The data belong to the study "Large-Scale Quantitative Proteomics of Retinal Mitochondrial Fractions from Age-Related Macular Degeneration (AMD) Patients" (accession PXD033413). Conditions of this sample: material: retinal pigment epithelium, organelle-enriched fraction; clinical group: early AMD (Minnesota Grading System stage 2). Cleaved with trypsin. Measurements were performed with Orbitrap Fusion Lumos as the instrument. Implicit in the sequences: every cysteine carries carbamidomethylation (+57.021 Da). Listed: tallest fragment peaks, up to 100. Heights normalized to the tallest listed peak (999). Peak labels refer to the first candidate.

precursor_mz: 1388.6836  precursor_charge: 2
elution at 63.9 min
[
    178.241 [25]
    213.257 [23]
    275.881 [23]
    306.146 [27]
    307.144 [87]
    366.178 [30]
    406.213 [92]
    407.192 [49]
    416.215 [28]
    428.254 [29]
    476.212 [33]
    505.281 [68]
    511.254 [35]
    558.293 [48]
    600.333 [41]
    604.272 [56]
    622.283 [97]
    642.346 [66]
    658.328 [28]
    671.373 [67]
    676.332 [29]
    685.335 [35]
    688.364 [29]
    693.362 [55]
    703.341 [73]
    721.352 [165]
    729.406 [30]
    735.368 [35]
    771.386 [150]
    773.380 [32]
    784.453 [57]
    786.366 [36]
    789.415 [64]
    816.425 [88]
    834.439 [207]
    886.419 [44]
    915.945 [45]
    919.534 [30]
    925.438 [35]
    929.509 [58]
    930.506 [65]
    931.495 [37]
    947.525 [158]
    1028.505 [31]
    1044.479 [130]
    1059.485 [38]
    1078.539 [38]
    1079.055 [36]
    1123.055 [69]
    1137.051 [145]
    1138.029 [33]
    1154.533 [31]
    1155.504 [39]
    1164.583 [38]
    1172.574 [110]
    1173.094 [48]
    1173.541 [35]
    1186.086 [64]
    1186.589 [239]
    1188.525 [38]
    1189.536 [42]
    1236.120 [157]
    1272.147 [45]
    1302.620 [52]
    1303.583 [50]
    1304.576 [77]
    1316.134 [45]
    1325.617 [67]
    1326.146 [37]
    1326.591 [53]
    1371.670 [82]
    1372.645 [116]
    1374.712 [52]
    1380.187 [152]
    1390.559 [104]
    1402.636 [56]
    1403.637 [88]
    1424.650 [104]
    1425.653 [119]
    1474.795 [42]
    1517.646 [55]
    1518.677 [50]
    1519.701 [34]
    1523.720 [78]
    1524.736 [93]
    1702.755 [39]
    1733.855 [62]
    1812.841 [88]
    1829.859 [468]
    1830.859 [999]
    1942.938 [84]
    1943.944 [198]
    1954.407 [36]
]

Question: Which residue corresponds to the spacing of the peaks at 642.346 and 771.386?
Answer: With a residue mass of 129.043, glutamate (E) matches the gap of 129.040.

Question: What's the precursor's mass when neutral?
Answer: Multiplying (m/z − 1.00728) by 2 gives a neutral mass of 2775.353 Da.

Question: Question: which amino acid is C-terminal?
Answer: K (lysine).

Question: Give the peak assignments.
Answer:
ion	m/z
y2 +CK	307.144
y3 +V	406.213
y4 +V	505.281
y5 +H	642.346
y6 +E	771.386
y7 +D	886.419
y9 +GT	1044.479
y11 +MQ	1303.583
y12 +V	1402.636
y16	1829.859
y17 +L	1942.938
y18^2+ +L	1028.505
y22^2+	1236.120
b3 +YAA	306.146
b4 +T	407.192
b6 +SQ	622.283
b7 +V	721.352
b8 +L	834.439
b9 +L	947.525
b22^2+	1186.086
y10-H2O	1154.533
y10-NH3	1155.504
y16-NH3	1812.841
b5-H2O	476.212
b6-H2O	604.272
b7-H2O	703.341
b8-H2O	816.425
b9-H2O	929.509
b9-NH3	930.506
a7	693.362
p-NH3^2+	1380.187
EHV internal	366.178
TSQV internal	416.215
SQVL internal	428.254
PSKDVM internal	658.328
y11 13C	1304.576
y12 13C	1403.637
y16 13C	1830.859

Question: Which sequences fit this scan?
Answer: YAATSQVLLPSKDVMQGTDEHVVCK
Probability correct: 99%